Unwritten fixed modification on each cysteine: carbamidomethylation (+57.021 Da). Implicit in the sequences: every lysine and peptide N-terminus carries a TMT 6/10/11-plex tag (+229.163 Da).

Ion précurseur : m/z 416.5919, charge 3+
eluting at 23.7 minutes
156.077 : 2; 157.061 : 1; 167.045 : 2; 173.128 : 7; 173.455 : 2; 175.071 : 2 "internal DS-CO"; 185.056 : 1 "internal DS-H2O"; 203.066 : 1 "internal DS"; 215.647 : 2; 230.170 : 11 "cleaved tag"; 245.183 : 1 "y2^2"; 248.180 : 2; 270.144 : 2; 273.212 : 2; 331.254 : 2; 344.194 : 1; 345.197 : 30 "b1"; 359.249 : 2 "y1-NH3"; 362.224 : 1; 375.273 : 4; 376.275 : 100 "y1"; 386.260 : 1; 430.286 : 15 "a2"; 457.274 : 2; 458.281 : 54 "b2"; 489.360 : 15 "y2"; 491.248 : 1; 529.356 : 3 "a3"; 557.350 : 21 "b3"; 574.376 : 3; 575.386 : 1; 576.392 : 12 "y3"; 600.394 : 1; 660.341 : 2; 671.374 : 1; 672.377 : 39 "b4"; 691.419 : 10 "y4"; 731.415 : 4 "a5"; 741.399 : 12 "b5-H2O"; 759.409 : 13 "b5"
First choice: DIVDSIK (0.50); else DLVDSLK (0.50)

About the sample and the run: The sample comes from Homo sapiens. Conditions of this sample: material: sperm from semen; clinical group: normal. The protein sample was treated with trypsin for digestion. Acquisition: HCD on Orbitrap Fusion.